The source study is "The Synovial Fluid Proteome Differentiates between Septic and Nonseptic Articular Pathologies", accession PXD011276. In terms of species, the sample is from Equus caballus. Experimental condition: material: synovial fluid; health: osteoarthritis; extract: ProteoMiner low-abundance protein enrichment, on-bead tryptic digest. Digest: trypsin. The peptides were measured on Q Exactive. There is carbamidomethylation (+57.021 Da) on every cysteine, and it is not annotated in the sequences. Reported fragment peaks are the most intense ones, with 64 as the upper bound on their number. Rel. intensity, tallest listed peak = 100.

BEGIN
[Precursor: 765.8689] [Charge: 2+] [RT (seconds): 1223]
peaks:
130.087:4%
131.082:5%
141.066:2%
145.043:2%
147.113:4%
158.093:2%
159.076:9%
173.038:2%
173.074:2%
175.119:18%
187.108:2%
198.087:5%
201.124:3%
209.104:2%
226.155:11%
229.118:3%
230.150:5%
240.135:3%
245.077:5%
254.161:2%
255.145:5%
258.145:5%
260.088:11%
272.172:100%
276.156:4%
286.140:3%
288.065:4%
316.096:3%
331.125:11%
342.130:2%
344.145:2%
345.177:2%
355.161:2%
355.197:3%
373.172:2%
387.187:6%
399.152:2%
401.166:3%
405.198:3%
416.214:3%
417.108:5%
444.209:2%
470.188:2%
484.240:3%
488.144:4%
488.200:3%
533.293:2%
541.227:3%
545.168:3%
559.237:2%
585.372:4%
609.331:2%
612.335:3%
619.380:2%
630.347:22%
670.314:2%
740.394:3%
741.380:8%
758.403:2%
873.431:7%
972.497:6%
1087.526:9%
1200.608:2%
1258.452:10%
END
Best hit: ASGDLDVDQPKEEK - 99%
Calculated mass: 1529.7209 Da
Precursor mass error: +1.5 ppm
Cleavages seen: 11 of 13
Observed mass: 1529.723 Da
Identified fragments: 147.113 is y1, 276.156 is y2, 405.198 is y3, 533.293 is y4, 630.347 is y5, 758.403 is y6, 873.431 is y7, 972.497 is y8, 1087.526 is y9, 1200.608 is y10, 159.076 is b2, 331.125 is b4, 444.209 is b5, 559.237 is b6, 130.087 is y1-NH3, 258.145 is y2-H2O, 387.187 is y3-H2O, 612.335 is y5-H2O, 740.394 is y6-H2O, 741.380 is y6-NH3, 141.066 is b2-H2O, 198.087 is b3-H2O, 541.227 is b6-H2O, 131.082 is a2, 416.214 is a5, 260.088 is internal SGD, 286.140 is internal GDL, 344.145 is internal DLD, 355.197 is internal PKE, 373.172 is internal SGDL, 401.166 is internal GDLD, 484.240 is internal PKEE